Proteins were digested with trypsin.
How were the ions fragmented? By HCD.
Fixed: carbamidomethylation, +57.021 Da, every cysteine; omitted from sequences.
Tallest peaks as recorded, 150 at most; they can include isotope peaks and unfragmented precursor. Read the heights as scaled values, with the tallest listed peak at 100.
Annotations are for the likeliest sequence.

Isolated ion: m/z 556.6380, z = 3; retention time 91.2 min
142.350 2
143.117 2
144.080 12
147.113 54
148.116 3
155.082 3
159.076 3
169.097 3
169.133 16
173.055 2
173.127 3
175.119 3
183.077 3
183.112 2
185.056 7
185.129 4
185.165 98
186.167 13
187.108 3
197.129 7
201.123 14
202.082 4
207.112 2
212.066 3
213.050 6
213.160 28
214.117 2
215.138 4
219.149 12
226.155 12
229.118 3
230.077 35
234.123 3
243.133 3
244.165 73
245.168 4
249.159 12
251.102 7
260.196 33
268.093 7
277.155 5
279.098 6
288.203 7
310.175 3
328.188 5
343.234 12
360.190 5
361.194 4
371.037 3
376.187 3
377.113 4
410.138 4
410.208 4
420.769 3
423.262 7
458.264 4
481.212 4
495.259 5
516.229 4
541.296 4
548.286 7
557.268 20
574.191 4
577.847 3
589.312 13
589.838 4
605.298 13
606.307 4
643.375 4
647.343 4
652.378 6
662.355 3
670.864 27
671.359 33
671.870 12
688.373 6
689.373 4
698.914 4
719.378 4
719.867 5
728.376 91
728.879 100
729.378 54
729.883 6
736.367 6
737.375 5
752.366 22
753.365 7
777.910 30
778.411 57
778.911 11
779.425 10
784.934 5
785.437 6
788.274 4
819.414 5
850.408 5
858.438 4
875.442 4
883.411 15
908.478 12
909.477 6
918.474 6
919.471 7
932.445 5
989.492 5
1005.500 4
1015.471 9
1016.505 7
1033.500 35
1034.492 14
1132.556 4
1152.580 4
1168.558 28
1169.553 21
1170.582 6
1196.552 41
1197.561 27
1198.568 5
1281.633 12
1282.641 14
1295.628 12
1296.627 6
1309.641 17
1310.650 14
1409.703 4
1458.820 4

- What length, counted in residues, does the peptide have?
  Residues: 14.

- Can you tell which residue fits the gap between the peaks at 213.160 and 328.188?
  Observed difference: 115.028. Matching residue: aspartate (D). Residue mass: 115.027.

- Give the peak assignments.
  y1 (147.113) | y2 (260.196) | y3 (423.262) | y8 (908.478) | y11^2+ (670.864) | y12^2+ (728.376) | y13^2+ (777.910) | b2 (213.160) | b3 (328.188) | y11-NH3^2+ (662.355) | y12-H2O^2+ (719.378) | y12-NH3^2+ (719.867) | b3-H2O (310.175) | a2 (185.165) | internal DYLR (548.286) | y1 13C (148.116) | a2 13C (186.167) | y12^2+ 13C (728.879) | y12^2+ 13C2 (729.378) | y12^2+ 13C3 (729.883) | y8 13C (909.477)

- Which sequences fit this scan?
  IVDYLRPETGTYLK [very high, 98%]
Probably mixed in: DNMFM[Oxidation]DVPK, charge 2, m/z 556.74; its peaks: b2 (230.077) | y2 (244.165) | y3 (343.234) | y4 (458.264) | y5 (605.298) | y6 (752.366) | y7 (883.411)